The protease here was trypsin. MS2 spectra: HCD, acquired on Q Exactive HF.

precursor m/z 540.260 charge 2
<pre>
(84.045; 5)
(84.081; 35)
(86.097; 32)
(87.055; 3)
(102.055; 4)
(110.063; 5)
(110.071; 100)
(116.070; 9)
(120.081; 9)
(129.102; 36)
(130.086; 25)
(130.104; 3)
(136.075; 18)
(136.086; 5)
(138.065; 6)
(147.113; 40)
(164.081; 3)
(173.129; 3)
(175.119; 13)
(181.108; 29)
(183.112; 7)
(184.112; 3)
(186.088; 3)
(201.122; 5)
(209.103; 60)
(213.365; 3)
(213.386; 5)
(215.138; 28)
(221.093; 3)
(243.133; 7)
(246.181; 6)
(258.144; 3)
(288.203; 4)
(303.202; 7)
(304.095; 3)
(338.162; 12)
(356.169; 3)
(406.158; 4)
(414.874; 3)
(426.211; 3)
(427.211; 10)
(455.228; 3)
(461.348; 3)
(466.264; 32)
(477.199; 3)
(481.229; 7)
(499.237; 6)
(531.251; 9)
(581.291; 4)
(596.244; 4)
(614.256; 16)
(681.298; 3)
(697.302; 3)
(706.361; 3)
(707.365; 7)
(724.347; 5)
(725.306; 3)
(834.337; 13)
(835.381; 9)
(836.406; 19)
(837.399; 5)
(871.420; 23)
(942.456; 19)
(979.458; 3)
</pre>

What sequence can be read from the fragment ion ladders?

The precursor ion at m/z 540.260 carries charge 2+, so its neutral mass is 1078.505 Da.

y fragments, read from the C-terminus, starting with one water and one proton (19.018):
y1 147.113: +128.095 = K
y2 246.181: +99.068 = V
y3 303.202: +57.021 = G
y4 466.264: +163.062 = Y
y5 581.291: +115.027 = D
y6 724.347: +143.056 = E(+14.02)
y7 871.420: +147.073 = F
y8 942.456: +71.036 = A
Gap from the last y ion to MH+: 137.06 = H

The b ions, taken from the N-terminus, build up from a proton (1.007):
b2 209.103: +208.096 = a gap that may be A + H (this step gives no order)
b3 356.169: +147.066 = F
b5 614.256: +258.087 = perhaps E + E
b7 834.337: +220.081 = a gap that may be G + Y (this step gives no order)
Gap from the last b ion to MH+ - H2O: 227.17 = a gap that may be K + V (this step gives no order)

Assigned peptide HAFE(+14.02)DYGVK, theoretical mass 1078.508 Da.

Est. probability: 0.90
Ions assigned: imm. H (110.071); b2 (209.103); y1 (147.113); y1-H2O (129.102); imm. K-NH3 (84.081); y4 (466.264); a2 (181.108); y1-NH3 (130.086); y7 (871.420); y8 (942.456); imm. Y (136.075); b5 (614.256); b7 (834.337); b3-H2O (338.162); y7-H2O++ (427.211); imm. F (120.081); precursor-H2O++ (531.251); y3 (303.202); y2 (246.181); y6 (724.347); int(FE(+14.02)D) (406.158); y5 (581.291); b5-H2O (596.244); b3 (356.169); int(AFE(+14.02)D) (477.199); int(YG) (221.093)